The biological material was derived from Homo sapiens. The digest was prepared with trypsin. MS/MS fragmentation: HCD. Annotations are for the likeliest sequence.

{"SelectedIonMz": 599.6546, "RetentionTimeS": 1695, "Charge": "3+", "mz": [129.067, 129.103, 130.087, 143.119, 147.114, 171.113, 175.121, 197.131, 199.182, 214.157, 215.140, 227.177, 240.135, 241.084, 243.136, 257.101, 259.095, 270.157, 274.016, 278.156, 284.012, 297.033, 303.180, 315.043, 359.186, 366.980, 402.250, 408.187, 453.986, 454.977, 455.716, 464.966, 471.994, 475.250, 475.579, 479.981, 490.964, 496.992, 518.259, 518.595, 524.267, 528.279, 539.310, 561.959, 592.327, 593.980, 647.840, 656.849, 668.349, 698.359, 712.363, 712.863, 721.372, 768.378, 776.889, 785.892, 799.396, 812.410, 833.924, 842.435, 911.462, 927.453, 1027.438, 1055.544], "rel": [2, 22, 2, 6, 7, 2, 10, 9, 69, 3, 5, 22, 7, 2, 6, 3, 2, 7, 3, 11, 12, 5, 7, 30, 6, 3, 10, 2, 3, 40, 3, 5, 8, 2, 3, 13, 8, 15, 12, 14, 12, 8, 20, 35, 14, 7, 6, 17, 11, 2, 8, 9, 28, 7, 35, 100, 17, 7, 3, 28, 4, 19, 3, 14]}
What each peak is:
175.12 → y1+
199.18 → a2+
215.14 → internal LE-CO
227.18 → b2+
241.08 → internal EE-H2O
243.14 → internal LE
259.10 → internal EE
270.16 → y4++
303.18 → y2+
402.25 → y3+
455.72 → y7-NH3++
524.27 → y12+++
528.28 → y8++
539.31 → y4+
561.96 → y13+++
592.33 → y9++
593.98 → precursor-NH3+++
647.84 → y10-H2O++
656.85 → y10++
668.35 → y5+
698.36 → b11++
712.36 → y11-H2O++
712.86 → y11-NH3++
721.37 → y11++
776.89 → y12-H2O++
785.89 → y12++
799.40 → y6+
833.92 → y13-NH3++
842.44 → y13++
927.45 → y7+
1055.54 → y8+
Shortlist:
* LLEEEKKQMEHVQR (99%)
Mods: none
Calculated monoisotopic mass: 1795.9251 Da
Bonds covered: 13 of 13
Source protein: THO complex subunit 2 (THOC2, Q8NI27)
Position in protein: 938-951
Order not shown by the fragments: none